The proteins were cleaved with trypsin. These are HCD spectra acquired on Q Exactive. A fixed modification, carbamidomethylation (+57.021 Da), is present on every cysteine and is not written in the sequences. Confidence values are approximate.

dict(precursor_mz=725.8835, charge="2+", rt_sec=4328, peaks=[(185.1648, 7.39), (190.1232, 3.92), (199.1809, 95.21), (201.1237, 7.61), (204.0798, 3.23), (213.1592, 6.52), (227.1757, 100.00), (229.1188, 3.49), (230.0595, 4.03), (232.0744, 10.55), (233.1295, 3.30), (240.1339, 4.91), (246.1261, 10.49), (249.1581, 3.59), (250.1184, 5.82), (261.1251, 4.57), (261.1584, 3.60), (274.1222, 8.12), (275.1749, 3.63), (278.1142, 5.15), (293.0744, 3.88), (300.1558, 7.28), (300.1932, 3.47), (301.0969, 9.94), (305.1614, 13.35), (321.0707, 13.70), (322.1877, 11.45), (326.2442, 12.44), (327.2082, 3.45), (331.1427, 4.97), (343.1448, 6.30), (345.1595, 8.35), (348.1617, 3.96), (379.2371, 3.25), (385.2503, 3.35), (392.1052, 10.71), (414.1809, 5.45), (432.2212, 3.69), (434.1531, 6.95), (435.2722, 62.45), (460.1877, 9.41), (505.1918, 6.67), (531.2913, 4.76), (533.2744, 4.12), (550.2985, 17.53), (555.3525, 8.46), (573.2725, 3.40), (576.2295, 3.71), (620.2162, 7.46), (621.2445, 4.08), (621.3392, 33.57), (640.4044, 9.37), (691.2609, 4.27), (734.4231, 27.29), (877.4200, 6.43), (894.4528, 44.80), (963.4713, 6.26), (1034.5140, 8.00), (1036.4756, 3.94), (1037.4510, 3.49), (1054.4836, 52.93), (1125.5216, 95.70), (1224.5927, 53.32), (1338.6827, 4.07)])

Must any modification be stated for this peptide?
No, there is none to report.

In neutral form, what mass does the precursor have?
1449.752 Da. Working: subtract the proton mass 1.00728 from the m/z, then multiply by 2.

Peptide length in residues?
Its length is 12 residues.

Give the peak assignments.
{"322.1877": "y(2)", "435.2722": "y(3)", "550.2985": "y(4)", "621.3392": "y(5)", "734.4231": "y(6)", "894.4528": "y(7)", "1054.4836": "y(8)", "1125.5216": "y(9)", "1224.5927": "y(10)", "227.1757": "b(2)", "326.2442": "b(3)", "305.1614": "y(2)-NH3", "533.2744": "y(4)-NH3", "877.4200": "y(7)-NH3", "1036.4756": "y(8)-H2O", "1037.4510": "y(8)-NH3", "199.1809": "a(2)", "185.1648": "LV-CO internal", "201.1237": "DI-CO internal", "204.0798": "AC-CO internal", "213.1592": "LV internal", "229.1188": "DI internal", "232.0744": "AC internal", "246.1261": "CL-CO internal", "261.1584": "IF internal", "274.1222": "CL internal", "293.0744": "CC-CO internal", "300.1558": "LAD internal", "321.0707": "CC internal", "331.1427": "VAC internal", "345.1595": "CLA internal", "392.1052": "ACC internal", "434.1531": "CCL internal", "460.1877": "CLAD internal", "505.1918": "ACCL internal"}

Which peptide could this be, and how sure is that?
LLVACCLADIFR
P(correct): 99%

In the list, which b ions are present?
b2 and b3.

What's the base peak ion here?
The peak at m/z 227.1757 is the ion b(2), which here means the first 2 residues (LL), charge 1+.

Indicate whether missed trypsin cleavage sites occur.
The peptide contains none.

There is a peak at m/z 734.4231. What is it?
The ion observed at m/z 734.4231 is y(6). It represents the last 6 residues (LADIFR), charge 1+.